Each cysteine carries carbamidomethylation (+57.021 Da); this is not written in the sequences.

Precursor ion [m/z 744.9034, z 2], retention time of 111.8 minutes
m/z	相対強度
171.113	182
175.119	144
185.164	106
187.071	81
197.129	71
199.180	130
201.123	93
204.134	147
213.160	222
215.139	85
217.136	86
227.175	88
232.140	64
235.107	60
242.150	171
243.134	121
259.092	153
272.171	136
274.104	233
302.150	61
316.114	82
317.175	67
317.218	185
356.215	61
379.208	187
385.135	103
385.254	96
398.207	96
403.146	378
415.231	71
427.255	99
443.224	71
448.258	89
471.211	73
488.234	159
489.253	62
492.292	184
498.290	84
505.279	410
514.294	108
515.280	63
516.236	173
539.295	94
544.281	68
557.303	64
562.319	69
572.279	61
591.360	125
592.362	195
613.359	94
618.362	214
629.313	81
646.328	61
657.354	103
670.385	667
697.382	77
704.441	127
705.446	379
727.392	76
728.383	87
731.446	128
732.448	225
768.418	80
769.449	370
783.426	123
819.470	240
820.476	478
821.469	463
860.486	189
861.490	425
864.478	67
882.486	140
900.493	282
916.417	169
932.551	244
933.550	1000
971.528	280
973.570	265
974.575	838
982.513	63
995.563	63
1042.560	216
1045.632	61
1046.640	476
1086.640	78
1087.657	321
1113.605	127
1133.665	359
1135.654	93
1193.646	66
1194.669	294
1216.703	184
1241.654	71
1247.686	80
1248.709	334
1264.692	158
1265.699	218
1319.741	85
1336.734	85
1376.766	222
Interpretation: SGEEILELLGMLGK
Certainty: 0.99
Alternative assignments: -
Modifications: none
Precursor error: +1.2 ppm
Share of listed intensity explained: 14%
Cleavages seen: 10 of 13
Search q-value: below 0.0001
Neutral mass: 1487.792 Da
Residues whose order the peaks leave open: S1-E3, G13-K14
Fragment matches: y2 = 204.134 | b3 = 274.104 | y3 = 317.218 | b4-18 = 385.135 | b4 = 403.146 | y4 = 448.258 | y5 = 505.279 | y6 = 618.362 | b6 = 629.313 | y7 = 731.446 | y8 = 860.486 | y9 = 973.570
Probably co-isolated: LGANSLLDIVIFGR (2+), giving b2 = 171.113 | y1 = 175.119 | y2 = 232.140 | b3 = 242.150 | y3 = 379.208 | b5 = 443.224 | y4 = 492.292 | y5 = 591.360 | y6 = 704.441 | y7 = 819.470 | y8 = 932.551 | y9 = 1045.632

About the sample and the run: The sample: organism: Cuerna striata; material: spermatostyles (pooled from several males); extract: SDS-PAGE gel slice, in-gel tryptic digest; fraction: gel slice 2. The protein sample was treated with trypsin for digestion. Tandem mass spectra were obtained on Orbitrap Fusion Lumos.